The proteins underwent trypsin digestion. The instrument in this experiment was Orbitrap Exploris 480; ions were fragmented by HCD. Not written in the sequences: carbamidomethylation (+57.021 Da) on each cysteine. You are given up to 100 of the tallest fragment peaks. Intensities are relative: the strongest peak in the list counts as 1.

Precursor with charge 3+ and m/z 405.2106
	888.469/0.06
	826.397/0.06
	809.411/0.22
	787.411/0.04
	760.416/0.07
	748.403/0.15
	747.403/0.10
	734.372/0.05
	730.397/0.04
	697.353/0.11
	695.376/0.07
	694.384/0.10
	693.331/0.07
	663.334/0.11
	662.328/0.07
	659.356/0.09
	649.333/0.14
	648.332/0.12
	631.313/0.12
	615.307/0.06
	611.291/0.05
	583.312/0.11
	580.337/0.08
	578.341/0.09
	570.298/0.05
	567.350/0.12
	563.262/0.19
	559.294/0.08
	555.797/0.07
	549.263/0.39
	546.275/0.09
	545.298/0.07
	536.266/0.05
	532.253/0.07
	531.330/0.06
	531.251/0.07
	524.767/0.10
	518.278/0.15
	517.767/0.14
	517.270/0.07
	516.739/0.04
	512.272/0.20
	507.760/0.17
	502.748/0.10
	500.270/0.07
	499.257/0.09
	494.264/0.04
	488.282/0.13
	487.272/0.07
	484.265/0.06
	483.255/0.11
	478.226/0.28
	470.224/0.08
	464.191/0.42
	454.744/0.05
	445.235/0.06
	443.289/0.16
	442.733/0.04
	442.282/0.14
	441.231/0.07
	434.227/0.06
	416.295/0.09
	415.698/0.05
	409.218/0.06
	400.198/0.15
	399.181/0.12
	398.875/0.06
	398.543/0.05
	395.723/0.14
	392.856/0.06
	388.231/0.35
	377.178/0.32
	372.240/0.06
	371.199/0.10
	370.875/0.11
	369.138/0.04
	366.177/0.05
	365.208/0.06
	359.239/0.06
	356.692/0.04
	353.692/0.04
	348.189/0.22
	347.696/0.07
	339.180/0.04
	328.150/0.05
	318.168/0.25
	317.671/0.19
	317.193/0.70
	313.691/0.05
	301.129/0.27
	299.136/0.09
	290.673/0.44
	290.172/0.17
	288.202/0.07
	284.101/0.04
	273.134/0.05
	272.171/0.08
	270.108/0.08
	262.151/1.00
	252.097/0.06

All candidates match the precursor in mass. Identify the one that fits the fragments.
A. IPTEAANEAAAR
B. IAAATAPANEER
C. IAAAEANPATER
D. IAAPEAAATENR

Choice A, IPTEAANEAAAR. Matched ions (b and y): 9 for A, 0 for B, 1 for C and 1 for D.

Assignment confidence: 99%
Matched peaks: 317.193 is y3, 371.199 is y4-NH3, 388.231 is y4, 441.231 is b4, 494.264 is b5-H2O, 499.257 is y5-H2O, 512.272 is b5, 517.270 is y5, 583.312 is b6, 631.313 is y6, 697.353 is b7, 826.397 is b8